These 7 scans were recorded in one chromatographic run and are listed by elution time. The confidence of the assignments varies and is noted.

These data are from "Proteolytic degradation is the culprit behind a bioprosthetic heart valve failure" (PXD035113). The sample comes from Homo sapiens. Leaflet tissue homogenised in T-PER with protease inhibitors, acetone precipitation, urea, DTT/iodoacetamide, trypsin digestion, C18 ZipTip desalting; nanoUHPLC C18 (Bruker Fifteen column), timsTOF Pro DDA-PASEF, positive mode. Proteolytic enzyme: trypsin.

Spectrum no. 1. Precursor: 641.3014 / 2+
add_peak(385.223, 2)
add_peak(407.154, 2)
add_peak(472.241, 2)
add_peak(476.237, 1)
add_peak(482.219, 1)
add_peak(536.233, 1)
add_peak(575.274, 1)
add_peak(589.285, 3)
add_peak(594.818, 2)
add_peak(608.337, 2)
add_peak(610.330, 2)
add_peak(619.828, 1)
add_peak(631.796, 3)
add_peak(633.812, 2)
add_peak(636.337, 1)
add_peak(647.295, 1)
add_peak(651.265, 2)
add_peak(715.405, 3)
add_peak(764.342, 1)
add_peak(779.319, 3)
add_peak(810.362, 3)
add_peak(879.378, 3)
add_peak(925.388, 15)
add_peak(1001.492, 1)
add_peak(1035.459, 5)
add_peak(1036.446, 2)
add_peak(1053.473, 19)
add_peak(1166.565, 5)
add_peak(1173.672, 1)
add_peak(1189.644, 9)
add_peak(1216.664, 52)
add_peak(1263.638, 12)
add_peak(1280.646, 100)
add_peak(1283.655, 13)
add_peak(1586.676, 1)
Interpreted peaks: 647.295 is y5, 810.362 is y6 +Y, 925.388 is y7 +D, 1053.473 is y8 +K, 1166.565 is y9 +L, 472.241 is b4, 764.342 is b6 +YE, 879.378 is b7 +D, 1035.459 is y8-H2O, 1036.446 is y8-NH3, 575.274 is y9-NH3^2, 536.233 is KDYE internal
Leading candidate: DLKDYEDQQK
Est. probability: 99%

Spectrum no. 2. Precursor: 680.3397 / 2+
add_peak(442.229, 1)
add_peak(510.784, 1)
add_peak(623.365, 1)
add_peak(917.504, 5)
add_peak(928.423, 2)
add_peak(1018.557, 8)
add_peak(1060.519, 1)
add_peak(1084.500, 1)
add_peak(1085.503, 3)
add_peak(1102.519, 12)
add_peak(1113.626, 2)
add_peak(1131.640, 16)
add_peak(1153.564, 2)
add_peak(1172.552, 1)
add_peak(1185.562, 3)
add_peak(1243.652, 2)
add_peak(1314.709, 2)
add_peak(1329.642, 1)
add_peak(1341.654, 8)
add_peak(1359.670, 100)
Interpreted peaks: 1102.519 is y9, 1185.562 is b10, 1084.500 is y9-H2O, 1085.503 is y9-NH3, 1172.552 is y10-NH3, 1359.670 is precursor
Leading candidate: (cam)-LSPLGEEMRDR
Est. probability: 40%

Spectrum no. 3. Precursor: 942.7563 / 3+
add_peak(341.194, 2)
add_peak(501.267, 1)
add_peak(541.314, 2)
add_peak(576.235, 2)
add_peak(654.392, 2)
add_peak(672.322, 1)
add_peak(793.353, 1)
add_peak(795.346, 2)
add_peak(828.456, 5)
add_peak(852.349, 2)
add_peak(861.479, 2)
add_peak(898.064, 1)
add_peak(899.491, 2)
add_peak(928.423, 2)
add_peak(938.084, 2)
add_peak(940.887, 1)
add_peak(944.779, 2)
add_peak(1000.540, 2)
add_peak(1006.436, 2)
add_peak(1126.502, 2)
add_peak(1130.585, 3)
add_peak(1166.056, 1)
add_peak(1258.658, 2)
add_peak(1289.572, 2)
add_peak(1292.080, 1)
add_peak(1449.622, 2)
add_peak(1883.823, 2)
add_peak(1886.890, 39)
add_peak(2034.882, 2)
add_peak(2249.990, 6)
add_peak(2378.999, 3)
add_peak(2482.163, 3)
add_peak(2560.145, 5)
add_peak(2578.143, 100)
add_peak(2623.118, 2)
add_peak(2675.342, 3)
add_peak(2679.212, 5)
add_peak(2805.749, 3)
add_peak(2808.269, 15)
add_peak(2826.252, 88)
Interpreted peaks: 341.194 is y3 +HGK, 541.314 is y5 +SL, 654.392 is y6 +I, 828.456 is y8 +SS, 899.491 is y9 +A, 1000.540 is y10 +T, 2578.143 is y23, 1289.572 is y23^2, 2679.212 is y24 +T, 2623.118 is b23, 2560.145 is y23-H2O, 2826.252 is precursor, 672.322 is PTETN(deam)K internal
Leading candidate: FTPTETN(deam)KAEQC(cam)C(cam)EETASSISLHGK
Est. probability: 50%
Close rivals: FTPTETNKAEQ(deam)C(cam)C(cam)EETASSISLHGK (15%)
The fragments leave the site open.

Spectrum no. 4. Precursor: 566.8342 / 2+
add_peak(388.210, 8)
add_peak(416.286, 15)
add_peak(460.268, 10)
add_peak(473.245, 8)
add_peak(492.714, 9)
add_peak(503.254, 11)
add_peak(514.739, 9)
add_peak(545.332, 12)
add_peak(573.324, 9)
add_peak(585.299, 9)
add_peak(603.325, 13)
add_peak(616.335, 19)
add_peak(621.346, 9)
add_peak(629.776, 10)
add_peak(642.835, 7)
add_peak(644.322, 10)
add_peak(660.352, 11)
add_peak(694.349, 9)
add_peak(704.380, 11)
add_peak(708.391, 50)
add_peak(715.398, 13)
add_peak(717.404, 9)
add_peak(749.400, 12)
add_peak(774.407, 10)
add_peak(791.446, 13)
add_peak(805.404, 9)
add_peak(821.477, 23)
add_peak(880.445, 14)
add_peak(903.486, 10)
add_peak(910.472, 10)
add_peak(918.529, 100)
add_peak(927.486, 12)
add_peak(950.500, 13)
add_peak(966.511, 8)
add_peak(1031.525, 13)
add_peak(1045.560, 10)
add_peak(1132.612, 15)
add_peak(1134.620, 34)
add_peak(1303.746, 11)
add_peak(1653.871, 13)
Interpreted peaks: 545.332 is y4, 708.391 is y5 +Y, 821.477 is y6 +L, 918.529 is y7 +P, 774.407 is b6
Leading candidate: LTPLYE(cam)LVK
Est. probability: 35%
Close rivals: LTPLYELVK(cam) (30%)
The fragments leave the site open.

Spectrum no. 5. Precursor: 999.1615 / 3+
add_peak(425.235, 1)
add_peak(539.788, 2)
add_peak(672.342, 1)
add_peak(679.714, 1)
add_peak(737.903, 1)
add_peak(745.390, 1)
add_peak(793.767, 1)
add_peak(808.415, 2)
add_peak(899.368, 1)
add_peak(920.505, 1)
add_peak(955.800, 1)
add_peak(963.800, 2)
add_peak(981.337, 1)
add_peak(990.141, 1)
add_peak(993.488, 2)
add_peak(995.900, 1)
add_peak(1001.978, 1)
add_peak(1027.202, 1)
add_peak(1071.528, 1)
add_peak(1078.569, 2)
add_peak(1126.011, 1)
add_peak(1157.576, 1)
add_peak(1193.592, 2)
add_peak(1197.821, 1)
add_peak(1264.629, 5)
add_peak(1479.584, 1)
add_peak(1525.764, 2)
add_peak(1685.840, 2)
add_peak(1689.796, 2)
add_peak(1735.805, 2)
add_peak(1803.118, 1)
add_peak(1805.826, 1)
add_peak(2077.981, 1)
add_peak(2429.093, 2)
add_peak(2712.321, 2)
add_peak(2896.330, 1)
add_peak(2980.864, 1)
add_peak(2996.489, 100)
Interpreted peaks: 920.505 is y8, 1078.569 is y10 +SA, 539.788 is y10^2, 2712.321 is b27, 993.488 is precursor-NH3^3
Leading candidate: VADALTNAVAHVDDM(ox)PN(-nh3)ALSALSDLHAHK
Est. probability: 15%
Close rivals: VADALTN(-nh3)AVAHVDDM(ox)PNALSALSDLHAHK (15%)
The fragments leave the site open.

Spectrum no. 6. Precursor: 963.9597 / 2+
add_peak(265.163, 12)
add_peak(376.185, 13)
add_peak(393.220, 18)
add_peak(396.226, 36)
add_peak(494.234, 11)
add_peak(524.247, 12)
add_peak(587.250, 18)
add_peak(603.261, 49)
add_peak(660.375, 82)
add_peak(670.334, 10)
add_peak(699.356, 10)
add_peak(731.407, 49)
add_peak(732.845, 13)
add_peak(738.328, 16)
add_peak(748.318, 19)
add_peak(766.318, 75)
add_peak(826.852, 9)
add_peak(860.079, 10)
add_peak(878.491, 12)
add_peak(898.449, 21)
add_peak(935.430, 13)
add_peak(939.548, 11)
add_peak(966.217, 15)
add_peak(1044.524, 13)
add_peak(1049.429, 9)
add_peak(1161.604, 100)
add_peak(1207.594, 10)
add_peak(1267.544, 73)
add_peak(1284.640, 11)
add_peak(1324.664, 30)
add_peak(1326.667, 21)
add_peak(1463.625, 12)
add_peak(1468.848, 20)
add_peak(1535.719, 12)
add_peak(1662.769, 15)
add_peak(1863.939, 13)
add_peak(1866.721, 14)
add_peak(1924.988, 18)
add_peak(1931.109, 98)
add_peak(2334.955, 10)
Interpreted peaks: 393.220 is y3 +QFV, 660.375 is y6 +PVA, 731.407 is y7 +A, 878.491 is y8 +F, 1161.604 is y11 +PDA, 1324.664 is y12 +Y, 603.261 is b7, 766.318 is b8 +Y, 1049.429 is b11 +PDA, 1267.544 is b13 +FA, 1662.769 is b17, 376.185 is y3-NH3, 748.318 is b8-H2O, 738.328 is a8, 396.226 is PVAQ internal
Leading candidate: GGC(cam)ASGLYPDAFAPVAQFV
Est. probability: 90%

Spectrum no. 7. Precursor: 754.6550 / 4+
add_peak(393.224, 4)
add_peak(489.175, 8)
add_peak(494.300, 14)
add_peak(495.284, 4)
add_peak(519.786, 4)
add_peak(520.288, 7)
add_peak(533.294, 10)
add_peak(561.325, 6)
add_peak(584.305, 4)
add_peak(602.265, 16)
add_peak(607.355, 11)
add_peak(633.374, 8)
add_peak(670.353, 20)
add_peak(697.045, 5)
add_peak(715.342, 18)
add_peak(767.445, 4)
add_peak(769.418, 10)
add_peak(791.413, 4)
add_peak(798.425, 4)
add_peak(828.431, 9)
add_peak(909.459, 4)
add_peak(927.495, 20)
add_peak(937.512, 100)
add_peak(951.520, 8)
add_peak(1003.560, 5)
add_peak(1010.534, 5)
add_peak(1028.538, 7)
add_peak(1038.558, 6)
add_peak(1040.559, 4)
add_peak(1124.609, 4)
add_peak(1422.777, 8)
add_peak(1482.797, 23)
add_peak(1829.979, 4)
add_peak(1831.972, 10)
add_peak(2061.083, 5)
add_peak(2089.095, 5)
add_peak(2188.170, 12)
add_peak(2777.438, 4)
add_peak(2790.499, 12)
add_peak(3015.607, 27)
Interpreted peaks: 533.294 is y5, 670.353 is y6 +H, 769.418 is y7 +V, 937.512 is y9 +PA, 1038.558 is y10 +T, 519.786 is y10^2, 798.425 is y15^2, 2089.095 is y20, 697.045 is y20^3, 2188.170 is y21 +V, 602.265 is b5, 715.342 is b6 +L, 828.431 is b7 +L, 927.495 is b8 +V, 1028.538 is b9 +T, 584.305 is y11-H2O^2, 1010.534 is b9-H2O, 2061.083 is b19-H2O, 3015.607 is precursor, 393.224 is LAAH internal, 489.175 is LSHC(triox) internal
Leading candidate: LLSHC(triox)LLVTLAAHLPAEFTPAVHASLDK
Est. probability: 35%